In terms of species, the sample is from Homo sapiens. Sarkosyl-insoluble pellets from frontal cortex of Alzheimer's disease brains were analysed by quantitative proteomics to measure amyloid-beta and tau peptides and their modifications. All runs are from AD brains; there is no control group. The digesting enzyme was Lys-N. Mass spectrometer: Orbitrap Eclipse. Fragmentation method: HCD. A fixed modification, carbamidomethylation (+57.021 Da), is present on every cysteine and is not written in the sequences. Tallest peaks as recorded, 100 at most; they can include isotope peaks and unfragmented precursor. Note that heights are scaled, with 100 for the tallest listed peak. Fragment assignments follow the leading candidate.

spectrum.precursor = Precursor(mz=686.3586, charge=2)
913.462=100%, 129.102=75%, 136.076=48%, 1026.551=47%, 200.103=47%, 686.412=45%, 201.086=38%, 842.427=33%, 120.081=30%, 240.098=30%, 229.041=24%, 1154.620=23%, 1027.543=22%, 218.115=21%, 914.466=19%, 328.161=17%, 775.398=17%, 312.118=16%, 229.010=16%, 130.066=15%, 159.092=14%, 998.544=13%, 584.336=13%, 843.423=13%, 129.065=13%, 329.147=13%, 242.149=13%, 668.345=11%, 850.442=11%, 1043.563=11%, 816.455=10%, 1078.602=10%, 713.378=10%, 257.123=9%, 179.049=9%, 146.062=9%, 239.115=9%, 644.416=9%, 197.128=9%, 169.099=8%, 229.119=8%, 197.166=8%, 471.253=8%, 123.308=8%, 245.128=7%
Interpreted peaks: 218.115 (y2 +QA), 471.253 (b4), 584.336 (b5 +L), 713.378 (b6 +E), 842.427 (b7 +E), 913.462 (b8 +A), 1026.551 (b9 +L), 1154.620 (b10 +Q), 200.103 (y2-H2O), 201.086 (y2-NH3), 328.161 (y3-H2O), 329.147 (y3-NH3), 914.466 (b8 iso1)
Proposed sequence: KLNDLEEALQQA [very strong, 99%]
Mods: none; Precursor error: -1.1 ppm; Backbone bonds with an ion: 7 of 11; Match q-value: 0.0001; Protein: Keratin, type II cytoskeletal 2 epidermal (KRT2, P35908); Order taken from the database: K1-D4, Q11-A12